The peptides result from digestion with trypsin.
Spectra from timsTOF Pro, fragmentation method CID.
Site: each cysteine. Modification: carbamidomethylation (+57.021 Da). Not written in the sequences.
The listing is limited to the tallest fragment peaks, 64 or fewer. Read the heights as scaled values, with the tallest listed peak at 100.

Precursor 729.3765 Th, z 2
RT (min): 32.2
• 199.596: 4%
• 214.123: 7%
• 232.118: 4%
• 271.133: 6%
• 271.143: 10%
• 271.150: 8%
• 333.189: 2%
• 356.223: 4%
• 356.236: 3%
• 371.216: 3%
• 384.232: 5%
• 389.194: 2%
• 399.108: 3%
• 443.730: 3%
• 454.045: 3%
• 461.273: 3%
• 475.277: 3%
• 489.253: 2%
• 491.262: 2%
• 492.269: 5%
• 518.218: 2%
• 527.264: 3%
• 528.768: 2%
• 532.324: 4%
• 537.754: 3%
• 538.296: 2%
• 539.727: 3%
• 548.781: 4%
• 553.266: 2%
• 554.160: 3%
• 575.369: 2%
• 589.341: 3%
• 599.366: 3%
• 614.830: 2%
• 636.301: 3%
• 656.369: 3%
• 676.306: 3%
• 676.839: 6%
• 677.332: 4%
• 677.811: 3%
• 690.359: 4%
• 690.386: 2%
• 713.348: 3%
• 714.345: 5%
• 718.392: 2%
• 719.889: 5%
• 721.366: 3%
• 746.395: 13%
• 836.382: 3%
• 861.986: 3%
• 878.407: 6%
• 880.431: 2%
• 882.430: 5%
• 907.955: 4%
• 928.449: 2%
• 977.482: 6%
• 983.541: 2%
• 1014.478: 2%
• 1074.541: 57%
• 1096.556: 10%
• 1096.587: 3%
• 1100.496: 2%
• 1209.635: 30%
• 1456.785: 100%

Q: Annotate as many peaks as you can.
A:
461.273	y4
532.324	y5 +A
589.341	y6 +G
718.392	y7 +E
878.407	y8 +C
977.482	y9 +V
489.253	y9++
1074.541	y10 +P
214.123	b2 +NV
271.143	b3 +G
384.232	b4 +I
1096.556	b11
528.768	y10-H2O++

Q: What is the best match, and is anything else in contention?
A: NVGIPVCEGAVNTK, 0.99

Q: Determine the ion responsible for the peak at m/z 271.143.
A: m/z 271.143: b3, the first 3 residues (NVG), charge 1+.

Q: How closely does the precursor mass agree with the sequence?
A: Since the calculated m/z is 729.3745, the error works out to +2.8 ppm.